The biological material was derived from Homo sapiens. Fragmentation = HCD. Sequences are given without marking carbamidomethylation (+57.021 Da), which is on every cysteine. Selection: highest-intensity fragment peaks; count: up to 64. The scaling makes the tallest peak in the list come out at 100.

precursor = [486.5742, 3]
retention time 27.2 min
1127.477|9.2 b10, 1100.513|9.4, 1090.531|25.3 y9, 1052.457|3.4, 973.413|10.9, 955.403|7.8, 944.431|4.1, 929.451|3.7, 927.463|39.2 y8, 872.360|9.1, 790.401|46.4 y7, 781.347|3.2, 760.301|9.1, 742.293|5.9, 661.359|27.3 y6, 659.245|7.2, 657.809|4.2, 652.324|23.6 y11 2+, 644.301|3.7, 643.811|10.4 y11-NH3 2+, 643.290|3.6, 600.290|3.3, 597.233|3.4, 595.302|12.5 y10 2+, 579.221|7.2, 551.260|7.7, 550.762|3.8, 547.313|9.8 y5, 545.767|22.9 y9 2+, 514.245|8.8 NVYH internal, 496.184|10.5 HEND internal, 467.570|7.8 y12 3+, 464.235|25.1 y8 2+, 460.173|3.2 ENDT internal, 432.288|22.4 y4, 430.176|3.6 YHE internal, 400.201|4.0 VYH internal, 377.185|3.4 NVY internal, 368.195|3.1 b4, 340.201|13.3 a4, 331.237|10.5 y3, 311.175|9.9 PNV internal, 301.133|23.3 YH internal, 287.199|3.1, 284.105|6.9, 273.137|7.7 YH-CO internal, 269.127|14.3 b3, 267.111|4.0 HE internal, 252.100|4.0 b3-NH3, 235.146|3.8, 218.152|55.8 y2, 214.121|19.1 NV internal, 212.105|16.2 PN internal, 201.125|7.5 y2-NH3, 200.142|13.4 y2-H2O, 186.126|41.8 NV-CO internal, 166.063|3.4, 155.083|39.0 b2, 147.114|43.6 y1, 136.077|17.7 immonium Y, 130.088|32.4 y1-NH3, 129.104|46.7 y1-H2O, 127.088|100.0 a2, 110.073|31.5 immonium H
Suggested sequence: GPNVYHENDTIAK
P(correct): 0.99
Monoisotopic mass: 1456.6947 Da
Protein match: Vacuolar protein sorting-associated protein 26B (VPS26B, Q4G0F5)
Species: Homo sapiens